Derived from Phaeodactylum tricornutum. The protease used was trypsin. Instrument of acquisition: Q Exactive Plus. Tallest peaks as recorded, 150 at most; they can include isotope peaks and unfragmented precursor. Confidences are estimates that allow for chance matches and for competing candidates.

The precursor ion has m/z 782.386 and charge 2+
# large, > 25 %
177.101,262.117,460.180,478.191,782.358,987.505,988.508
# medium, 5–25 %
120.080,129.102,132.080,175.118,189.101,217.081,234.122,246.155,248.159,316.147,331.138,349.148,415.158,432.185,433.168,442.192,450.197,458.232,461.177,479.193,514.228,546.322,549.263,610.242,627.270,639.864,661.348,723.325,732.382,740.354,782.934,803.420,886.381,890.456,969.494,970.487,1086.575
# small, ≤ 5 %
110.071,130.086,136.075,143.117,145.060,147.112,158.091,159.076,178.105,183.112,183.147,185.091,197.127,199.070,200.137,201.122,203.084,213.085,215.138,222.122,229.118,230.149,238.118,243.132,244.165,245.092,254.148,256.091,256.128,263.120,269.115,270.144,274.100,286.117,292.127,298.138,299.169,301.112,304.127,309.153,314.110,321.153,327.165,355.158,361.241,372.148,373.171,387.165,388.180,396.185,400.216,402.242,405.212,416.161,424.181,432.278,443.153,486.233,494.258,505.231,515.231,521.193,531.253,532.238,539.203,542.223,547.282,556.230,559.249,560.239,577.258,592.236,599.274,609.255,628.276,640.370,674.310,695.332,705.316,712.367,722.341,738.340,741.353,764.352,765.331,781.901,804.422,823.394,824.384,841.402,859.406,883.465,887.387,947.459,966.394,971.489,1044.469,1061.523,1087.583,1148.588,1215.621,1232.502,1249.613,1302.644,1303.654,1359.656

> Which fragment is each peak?
immonium F = 120.080, y1-H2O = 129.102, y1-NH3 = 130.086, internal-GS = 145.060, y1 = 147.112, internal-SA = 159.076, a1 = 177.101, a1 M+1 = 178.105, internal-PS = 185.091, internal-VP = 197.127, internal-SE-H2O = 199.070, internal-EV-CO = 201.122, internal-LT = 215.138, internal-SE = 217.081, internal-EV = 229.118, y2-H2O = 230.149, a2 = 234.122, internal-PSA-H2O = 238.118, y2 = 248.159, internal-GSE-H2O = 256.091, internal-PSA = 256.128, b2 = 262.117, b2 M+1 = 263.120, internal-GSE = 274.100, internal-SEV-H2O = 298.138, internal-NAL = 299.169, internal-ADN = 301.112, internal-SEV = 316.147, a3 = 321.153, internal-PSAA = 327.165, b3-H2O = 331.138, b3 = 349.148, y3 = 361.241, internal-AADN = 372.148, internal-GSEV = 373.171, internal-NALT = 400.216, y4 = 432.278, internal-PSAAD = 442.192, a4 = 450.197, b4-H2O = 460.180, b4 = 478.191, b4 M+1 = 479.193, y10^2+ = 494.258, y5 = 546.322, a5 = 549.263, internal-PSAADN = 556.230, b5-H2O = 559.249, b5 = 577.258, y6 = 661.348, b6 = 674.310, y7 = 732.382, y8 = 803.420, y8 M+1 = 804.422, y9 = 890.456, y10-H2O = 969.494, y10-NH3 = 970.487, y10-NH3 M+1 = 971.489, y10 = 987.505, y10 M+1 = 988.508, y11 = 1086.575, y11 M+1 = 1087.583, y12 = 1215.621, y13 = 1302.644, y13 M+1 = 1303.654, y14 = 1359.656

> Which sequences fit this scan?
(cam)-FGSEVPSAADNALTK
Conf.: very likely, 85%

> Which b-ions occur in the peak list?
b2, b3, b4, b5 and b6.

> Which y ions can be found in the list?
y1, y2, y3, y4, y5, y6, y7, y8, y9, y10, y11, y12, y13 and y14.